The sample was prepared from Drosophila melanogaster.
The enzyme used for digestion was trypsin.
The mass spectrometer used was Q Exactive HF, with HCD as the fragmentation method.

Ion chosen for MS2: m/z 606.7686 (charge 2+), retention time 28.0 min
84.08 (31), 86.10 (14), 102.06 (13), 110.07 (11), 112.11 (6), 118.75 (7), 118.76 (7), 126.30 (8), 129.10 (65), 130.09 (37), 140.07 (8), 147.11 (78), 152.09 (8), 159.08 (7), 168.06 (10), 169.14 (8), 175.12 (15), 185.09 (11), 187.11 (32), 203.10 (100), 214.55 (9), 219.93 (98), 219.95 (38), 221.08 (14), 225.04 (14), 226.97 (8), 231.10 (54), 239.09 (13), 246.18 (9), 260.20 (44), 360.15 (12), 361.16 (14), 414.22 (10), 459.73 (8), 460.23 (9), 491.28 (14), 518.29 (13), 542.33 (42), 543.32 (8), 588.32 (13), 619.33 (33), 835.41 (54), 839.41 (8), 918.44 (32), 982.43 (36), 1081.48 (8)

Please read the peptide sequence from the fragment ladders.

Since the precursor at m/z 606.7686 has charge 2+, its neutral mass is 1211.523 Da.

The y-ion series, read from the C-terminus, with a start of 19.018 (water plus a proton):
y1 147.11: +128.09 = K
y2 260.20: +113.09 = L/I
y4 518.29: +258.09 = tentatively E + E
y5 619.33: +101.04 = T
y7 835.41: +216.08 = a gap, perhaps D + T, or E + S
y8 982.43: +147.02 = M(+15.99)
What remains between the final y ion and the whole peptide (MH+)? 230.10 = a gap, perhaps E + T, or M + V

Putting the steps together: [230.10]M(ox)[216.08]T[258.09]LK. This is not a full sequence. L stands for leucine or isoleucine, which have the same mass.

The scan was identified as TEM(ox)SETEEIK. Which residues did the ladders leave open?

Gap 230.10 -> TE (230.090)
Gap 216.08 -> SE (216.075)
Gap 258.09 -> EE (258.085)
Peptide mass: 1211.523 Da (calculated).

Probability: 99%
Fragment matches: y1 = 147.11, y2 = 260.20, y4 = 518.29, y5 = 619.33, y7 = 835.41, y8 = 982.43, b2 = 231.10, y1-H2O = 129.10, y1-NH3 = 130.09, y8-CH4SO = 918.44, a2 = 203.10, imm(K-NH3) = 84.08, imm(L/I) = 86.10, imm(E) = 102.06